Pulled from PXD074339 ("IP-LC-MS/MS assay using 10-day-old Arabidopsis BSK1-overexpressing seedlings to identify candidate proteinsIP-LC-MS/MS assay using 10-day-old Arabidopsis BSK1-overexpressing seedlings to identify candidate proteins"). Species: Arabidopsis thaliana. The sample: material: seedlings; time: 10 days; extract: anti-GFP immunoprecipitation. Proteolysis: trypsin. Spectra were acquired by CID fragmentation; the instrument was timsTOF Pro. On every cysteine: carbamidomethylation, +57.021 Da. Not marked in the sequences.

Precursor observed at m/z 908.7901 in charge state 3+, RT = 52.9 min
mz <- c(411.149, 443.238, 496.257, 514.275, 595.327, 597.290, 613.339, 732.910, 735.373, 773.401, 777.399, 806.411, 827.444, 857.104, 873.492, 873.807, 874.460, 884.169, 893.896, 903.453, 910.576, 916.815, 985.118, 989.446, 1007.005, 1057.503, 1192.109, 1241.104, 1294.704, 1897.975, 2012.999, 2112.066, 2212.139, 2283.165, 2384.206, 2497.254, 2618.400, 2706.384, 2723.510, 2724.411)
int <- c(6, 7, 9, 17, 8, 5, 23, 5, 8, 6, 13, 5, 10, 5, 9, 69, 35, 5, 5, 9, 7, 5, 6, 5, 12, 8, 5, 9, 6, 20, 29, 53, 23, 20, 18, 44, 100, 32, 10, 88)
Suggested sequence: NLNTAVVDCCIGIPVYFTDLQRR, fairly high, 90%
Molecular formula: C118H190N34O36S2 | Intensity explained: 44%
Peak annotations:
mz,ion
1294.704,y10
732.910,y12 2+
1897.975,y15
2012.999,y16
1007.005,y16 2+
2112.066,y17
1192.109,y20 2+
2497.254,y21
443.238,b4
514.275,b5
613.339,b6
827.444,b8
496.257,b5-H2O
595.327,b6-H2O
2724.411,p